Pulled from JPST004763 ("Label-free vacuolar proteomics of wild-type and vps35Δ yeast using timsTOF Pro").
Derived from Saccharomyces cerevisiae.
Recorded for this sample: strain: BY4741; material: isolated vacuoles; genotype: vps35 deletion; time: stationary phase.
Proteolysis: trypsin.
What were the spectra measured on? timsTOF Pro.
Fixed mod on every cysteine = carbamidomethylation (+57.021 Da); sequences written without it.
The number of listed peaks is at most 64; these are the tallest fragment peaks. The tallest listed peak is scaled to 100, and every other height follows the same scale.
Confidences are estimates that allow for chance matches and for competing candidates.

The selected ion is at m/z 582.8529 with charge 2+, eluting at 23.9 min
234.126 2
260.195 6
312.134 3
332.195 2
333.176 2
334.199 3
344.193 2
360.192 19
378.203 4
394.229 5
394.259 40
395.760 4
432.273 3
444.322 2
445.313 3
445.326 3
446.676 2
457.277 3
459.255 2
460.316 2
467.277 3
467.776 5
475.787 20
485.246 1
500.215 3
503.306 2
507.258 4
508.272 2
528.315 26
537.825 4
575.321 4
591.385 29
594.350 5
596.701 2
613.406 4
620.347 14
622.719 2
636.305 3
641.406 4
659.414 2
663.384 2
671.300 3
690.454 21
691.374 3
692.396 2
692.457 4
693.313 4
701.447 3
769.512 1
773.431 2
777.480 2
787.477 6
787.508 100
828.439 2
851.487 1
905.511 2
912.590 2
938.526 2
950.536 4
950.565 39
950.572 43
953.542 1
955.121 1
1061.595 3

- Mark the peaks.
  y2: 260.195
y4: 444.322
y5: 591.385
y6: 690.454
y7: 787.508
y7(2+): 394.259
y8: 950.572
y8(2+): 475.787
b3: 378.203
b8: 905.511
y8-NH3(2+): 467.277
b3-H2O: 360.192
FLA internal: 332.195
YPVF internal: 507.258
PVFLA internal: 528.315
PVFLAL internal: 641.406

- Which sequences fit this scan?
  TIYPVFLALK (confidence 0.99)

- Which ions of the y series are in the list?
  y2, y4, y5, y6, y7 and y8.